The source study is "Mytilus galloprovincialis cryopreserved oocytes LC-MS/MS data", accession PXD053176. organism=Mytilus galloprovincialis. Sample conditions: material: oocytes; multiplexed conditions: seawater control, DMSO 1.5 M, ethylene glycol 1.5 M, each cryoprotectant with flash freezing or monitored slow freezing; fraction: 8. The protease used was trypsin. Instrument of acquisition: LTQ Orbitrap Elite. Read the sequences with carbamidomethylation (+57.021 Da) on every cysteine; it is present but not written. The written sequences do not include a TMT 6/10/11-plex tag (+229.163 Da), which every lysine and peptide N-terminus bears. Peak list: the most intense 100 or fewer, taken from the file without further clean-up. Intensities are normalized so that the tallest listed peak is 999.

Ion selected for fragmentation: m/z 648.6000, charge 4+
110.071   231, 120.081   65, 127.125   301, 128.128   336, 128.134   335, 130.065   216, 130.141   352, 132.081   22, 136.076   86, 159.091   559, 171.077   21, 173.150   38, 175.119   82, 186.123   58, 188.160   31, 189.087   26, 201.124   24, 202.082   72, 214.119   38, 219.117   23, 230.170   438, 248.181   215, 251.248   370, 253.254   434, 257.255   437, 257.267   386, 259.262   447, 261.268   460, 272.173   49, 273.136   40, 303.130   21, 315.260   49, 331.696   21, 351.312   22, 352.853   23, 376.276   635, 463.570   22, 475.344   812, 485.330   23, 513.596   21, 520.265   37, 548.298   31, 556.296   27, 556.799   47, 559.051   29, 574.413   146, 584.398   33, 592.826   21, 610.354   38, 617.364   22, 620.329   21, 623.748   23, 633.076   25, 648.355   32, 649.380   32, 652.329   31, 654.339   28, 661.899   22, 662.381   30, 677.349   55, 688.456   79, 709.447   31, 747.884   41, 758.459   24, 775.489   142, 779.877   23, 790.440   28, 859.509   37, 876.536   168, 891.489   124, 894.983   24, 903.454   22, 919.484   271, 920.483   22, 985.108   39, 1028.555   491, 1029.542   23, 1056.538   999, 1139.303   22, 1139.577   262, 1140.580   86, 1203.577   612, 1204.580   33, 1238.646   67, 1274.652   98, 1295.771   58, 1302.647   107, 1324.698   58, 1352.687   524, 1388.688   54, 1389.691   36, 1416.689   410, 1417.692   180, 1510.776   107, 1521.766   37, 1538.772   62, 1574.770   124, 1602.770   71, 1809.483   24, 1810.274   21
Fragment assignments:
376.28,y1
475.34,y2
574.41,y3
688.46,y4
775.49,y5
876.54,y6
662.38,b3
331.70,b3++
790.44,b4
919.48,b5
1056.54,b6
352.85,b6+++
1203.58,b7
1302.65,b8
1416.69,b9
1602.77,b10
758.46,y5-NH3
859.51,y6-NH3
520.27,b6-NH3++
1139.58,b7-CH4SO
1238.65,b8-CH4SO
1352.69,b9-CH4SO
1538.77,b10-CH4SO
891.49,a5
1028.56,a6
1274.65,a8
1388.69,a9
1574.77,a10
171.08,TS-H2O internal
186.12,VN-CO internal
189.09,TS internal
202.08,SN internal
214.12,VN internal
303.13,TSN internal
110.07,H immonium
120.08,F immonium
159.09,W immonium
230.17,tag ion
127.13,reporter
128.13,reporter
128.13,reporter
130.14,reporter
920.48,b5 isotope
1140.58,b7-CH4SO isotope
1204.58,b7 isotope
1389.69,a9 isotope
1417.69,b9 isotope
First choice: RFEQEHM(ox)VNWITSNVVK 0.99
Calculated mass: 2590.3732 Da; Precursor error: -0.9 ppm; Bonds covered: 14 of 16; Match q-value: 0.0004